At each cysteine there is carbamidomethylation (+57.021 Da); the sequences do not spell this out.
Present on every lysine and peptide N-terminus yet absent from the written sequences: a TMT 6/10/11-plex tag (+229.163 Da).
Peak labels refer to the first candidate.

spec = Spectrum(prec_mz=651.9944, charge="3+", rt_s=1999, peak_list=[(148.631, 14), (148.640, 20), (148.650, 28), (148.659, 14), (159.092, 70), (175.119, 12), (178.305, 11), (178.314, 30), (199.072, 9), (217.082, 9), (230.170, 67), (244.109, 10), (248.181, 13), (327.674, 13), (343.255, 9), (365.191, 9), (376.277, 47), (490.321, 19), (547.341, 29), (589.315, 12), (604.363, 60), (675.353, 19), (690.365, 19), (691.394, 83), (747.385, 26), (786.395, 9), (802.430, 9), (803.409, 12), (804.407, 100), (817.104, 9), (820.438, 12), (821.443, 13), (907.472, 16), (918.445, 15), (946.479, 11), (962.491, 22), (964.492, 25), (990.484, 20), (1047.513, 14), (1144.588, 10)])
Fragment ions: {"y1": 376.277, "y2": 490.321, "y3": 547.341, "y4": 604.363, "y5": 691.394, "y6": 820.438, "y7": 907.472, "y8": 964.492, "b5": 589.315, "b6": 690.365, "b7": 747.385, "b8": 804.407, "b9": 990.484, "b10": 1047.513, "y6-18": 802.430, "y6-17": 803.409, "y8-18": 946.479, "b8-18": 786.395, "a9": 962.491, "internal SE-18": 199.072, "internal SE": 217.082, "internal GW": 244.109, "imm(W)": 159.092, "tag ion": 230.170}
Leading candidate: TGGGSTGGWGSESGGNK (very strong)
Modifications: only the fixed ones
Monoisotopic mass: 1952.9594 Da
Explained intensity: 75%
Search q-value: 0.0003
Measured neutral mass: 1952.961 Da

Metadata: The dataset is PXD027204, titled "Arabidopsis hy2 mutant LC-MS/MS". The material is from Arabidopsis thaliana. Conditions of this sample: strain: Col-4; material: seedlings; genotype: wild type; medium: half-strength Murashige and Skoog, 1% sucrose, agar; fraction: 5. The enzyme used for digestion was trypsin. Instrument and fragmentation method: Orbitrap Fusion Lumos, HCD.